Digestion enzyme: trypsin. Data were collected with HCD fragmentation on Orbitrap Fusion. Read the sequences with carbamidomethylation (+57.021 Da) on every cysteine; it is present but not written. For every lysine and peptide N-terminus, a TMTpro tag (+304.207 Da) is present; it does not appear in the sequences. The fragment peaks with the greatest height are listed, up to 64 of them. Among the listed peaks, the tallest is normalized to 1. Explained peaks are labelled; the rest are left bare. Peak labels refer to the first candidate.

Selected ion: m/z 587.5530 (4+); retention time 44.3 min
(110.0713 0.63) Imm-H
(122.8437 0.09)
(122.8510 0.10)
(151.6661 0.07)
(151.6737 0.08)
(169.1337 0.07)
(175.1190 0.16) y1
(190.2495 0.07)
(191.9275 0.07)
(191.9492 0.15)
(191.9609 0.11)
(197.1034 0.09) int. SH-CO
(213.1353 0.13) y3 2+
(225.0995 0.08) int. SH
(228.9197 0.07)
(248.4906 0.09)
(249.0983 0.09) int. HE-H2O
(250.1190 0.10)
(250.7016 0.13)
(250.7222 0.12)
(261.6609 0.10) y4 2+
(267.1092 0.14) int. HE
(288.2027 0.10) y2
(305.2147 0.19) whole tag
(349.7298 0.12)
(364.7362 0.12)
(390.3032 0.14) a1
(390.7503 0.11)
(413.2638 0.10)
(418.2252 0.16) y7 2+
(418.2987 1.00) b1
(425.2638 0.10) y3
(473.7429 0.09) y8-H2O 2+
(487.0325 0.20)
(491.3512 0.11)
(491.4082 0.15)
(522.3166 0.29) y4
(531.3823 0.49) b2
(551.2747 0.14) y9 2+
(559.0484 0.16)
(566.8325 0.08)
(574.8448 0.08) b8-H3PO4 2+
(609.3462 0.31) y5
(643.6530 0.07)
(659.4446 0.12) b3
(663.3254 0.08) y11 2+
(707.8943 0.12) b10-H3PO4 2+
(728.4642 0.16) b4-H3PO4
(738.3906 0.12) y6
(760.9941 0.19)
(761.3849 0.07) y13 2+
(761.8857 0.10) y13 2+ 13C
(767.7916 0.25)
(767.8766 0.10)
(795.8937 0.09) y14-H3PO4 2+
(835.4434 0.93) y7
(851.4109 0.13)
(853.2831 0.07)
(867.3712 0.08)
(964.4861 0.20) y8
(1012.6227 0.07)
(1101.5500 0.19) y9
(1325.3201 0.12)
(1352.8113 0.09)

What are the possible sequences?
LLQS[+79.9663]PVSHHEPESPHLR 99%

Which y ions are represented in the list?
y1, y2, y3, y4, y5, y6, y7, y8, y9, y11 and y13.

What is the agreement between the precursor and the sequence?
m/z (calc) = 587.5524; error = +1.0 ppm.

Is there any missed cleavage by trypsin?
Zero.

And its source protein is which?
Brefeldin A-inhibited guanine nucleotide-exchange protein 1 (Arfgef1, G3X9K3), residues 231 to 247.